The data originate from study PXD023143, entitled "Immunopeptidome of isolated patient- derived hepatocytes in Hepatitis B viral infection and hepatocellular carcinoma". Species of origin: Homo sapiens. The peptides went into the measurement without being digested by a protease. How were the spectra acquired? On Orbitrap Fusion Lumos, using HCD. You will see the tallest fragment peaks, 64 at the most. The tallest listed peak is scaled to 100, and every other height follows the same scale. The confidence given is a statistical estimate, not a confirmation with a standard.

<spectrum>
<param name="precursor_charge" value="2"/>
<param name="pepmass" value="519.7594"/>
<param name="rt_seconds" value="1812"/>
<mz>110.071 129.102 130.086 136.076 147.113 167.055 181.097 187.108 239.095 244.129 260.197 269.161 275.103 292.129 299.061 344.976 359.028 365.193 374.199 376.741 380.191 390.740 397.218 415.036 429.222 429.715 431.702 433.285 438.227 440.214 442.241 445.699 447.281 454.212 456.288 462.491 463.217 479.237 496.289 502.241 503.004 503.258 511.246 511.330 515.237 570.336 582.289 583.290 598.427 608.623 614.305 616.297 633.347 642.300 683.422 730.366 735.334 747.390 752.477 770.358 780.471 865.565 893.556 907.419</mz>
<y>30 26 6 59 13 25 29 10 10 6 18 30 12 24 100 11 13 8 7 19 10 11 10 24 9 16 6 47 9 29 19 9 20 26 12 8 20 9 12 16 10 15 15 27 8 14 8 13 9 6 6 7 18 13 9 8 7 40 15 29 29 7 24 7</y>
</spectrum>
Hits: {"YQNHVQHL": "high"}
Mods: none; Formula: C46H67N15O13; Calculated mass: 1037.5043 Da; Precursor mass error: -0.0 ppm; Explained intensity: 36%; Protein: Rho GTPase-activating protein 5 (ARHGAP5, Q13017); Protein positions: 414-421; Species: Homo sapiens; Stretches of unproven order: none
Fragment assignments:
- H immonium, 110.071
- Y immonium, 136.076
- y2, 269.161
- b2-NH3, 275.103
- b2, 292.129
- internal-HVQ, 365.193
- y6²⁺, 374.199
- y3-NH3, 380.191
- y3, 397.218
- y7-NH3²⁺, 429.715
- y7²⁺, 438.227
- b7-NH3²⁺, 445.699
- b7²⁺, 454.212
- internal-QNHV, 479.237
- y4, 496.289
- parent-NH3²⁺, 511.246
- a5, 614.305
- y5, 633.347
- b5, 642.300
- y6-NH3, 730.366
- y6, 747.390
- b6, 770.358
- b7, 907.419
Likely also present: GRIDKPILK [z=2] - y1 147.113, y2 260.197, b4 442.241, b5 570.336, y5 598.427, b7 780.471, b8 893.556